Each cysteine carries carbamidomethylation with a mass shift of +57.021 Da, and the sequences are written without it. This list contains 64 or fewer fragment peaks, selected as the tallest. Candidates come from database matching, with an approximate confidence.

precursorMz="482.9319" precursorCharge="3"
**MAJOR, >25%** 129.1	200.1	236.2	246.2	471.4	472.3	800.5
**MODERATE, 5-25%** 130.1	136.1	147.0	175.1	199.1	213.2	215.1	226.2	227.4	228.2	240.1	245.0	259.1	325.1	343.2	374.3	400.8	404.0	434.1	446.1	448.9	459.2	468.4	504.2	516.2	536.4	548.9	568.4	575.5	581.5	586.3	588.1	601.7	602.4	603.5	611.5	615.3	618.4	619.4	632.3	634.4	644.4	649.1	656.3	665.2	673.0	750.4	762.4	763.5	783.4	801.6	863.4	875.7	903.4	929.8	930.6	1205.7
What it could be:
1. IKEFEDVDPKVK 0.99
Modifications: none; Molecular formula: C66H107N15O21; Error: -1.9 ppm; Bond coverage: 8 of 11; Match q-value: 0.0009; Protein match: Transcription initiation factor TFIID subunit 3 (TAF3, Q5VWG9); Taxon: Homo sapiens; Order taken from the database: I1-K2, E3-E5
Peak identities: {"y(1)": 147.0, "y(2)": 246.2, "y(3)": 374.3, "y(4)": 471.4, "y(4)^2": 236.2, "y(5)": 586.3, "y(7)": 800.5, "y(7)^2": 400.8, "y(10)": 1205.7, "b(6)": 762.4, "y(1)-H2O": 129.1, "y(2)-H2O": 228.2, "y(5)-H2O": 568.4, "y(4) iso1": 472.3, "y(7) iso1": 801.6}

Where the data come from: Source organism: Homo sapiens. The study asks how the transcriptional cofactor PC4 promotes non-homologous end joining DNA repair and radioresistance in hepatocellular carcinoma cells. Endogenous PC4 was immunoprecipitated from Huh7 cells and its interacting proteins were identified by LC-MS/MS. Proteins were digested with trypsin. Fragmentation by HCD; spectra measured on Orbitrap Fusion. The fragment scans are low resolution (about ±0.5 m/z).